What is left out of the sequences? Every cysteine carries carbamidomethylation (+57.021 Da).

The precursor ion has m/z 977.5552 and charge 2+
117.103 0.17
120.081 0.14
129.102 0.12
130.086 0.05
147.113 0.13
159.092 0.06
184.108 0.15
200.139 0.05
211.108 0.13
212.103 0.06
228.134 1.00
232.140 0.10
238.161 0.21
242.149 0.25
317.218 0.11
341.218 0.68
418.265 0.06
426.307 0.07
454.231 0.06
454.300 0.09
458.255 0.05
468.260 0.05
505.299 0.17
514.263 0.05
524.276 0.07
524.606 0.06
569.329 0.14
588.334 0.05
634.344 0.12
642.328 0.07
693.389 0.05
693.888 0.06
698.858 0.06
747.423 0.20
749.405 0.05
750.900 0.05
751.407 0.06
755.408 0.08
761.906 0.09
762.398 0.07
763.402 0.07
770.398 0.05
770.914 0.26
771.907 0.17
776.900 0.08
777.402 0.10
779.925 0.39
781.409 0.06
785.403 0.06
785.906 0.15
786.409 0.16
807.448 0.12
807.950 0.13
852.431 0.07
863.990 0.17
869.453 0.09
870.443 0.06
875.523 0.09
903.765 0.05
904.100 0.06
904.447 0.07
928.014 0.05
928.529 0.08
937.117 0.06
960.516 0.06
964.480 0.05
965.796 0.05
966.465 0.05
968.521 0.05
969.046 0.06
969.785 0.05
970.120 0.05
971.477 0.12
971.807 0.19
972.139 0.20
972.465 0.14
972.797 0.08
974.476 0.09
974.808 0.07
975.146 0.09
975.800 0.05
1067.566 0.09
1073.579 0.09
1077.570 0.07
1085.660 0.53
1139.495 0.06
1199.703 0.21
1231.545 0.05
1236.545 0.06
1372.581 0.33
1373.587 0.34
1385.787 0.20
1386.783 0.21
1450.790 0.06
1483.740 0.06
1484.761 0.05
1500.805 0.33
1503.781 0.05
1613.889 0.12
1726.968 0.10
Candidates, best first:
#1 VQLIDWNPLKLESTGLK (confident, 99%)
PTMs: none
Calculated mass: 1953.0935 Da
Precursor error: +1.2 ppm
Cleavages seen: 14 of 16
Source protein: Intron Large complex component GCFC2 (GCFC2, P16383)
Protein positions: 504-520
Species: Homo sapiens
Measured neutral mass: 1953.096 Da
Peak assignments:
129.102,y1-H2O
130.086,y1-NH3
147.113,y1
159.092,imm W
184.108,internal NP-CO
200.139,a2
211.108,b2-NH3
212.103,internal NP
228.134,b2
242.149,internal QL
317.218,y3
341.218,b3
418.265,y4
426.307,a4
454.300,b4
505.299,y5
569.329,b5
634.344,y6
693.389,y12 2+
693.888,y12 2+ isotope
747.423,y7
750.900,y13 2+
751.407,y13 2+ isotope
755.408,b6
807.448,y14 2+
807.950,y14 2+ isotope
852.431,b7-NH3
863.990,y15 2+
869.453,b7
875.523,y8
928.014,y16 2+
969.046,p-NH3 2+
1085.660,y10
1199.703,y11
1385.787,y12
1386.783,y12 isotope
1500.805,y13
1613.889,y14
1726.968,y15

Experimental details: The sample was obtained from Homo sapiens. Recorded for this sample: extract: whole proteome; method: triplex SILAC (light/medium/heavy), basic reversed-phase fractionation, Q Exactive; silac mix: light DMSO, medium lenalidomide 1 uM, heavy lenalidomide 10 uM; fraction: 05. Digestion enzyme: trypsin. For these spectra the fragmentation method was HCD.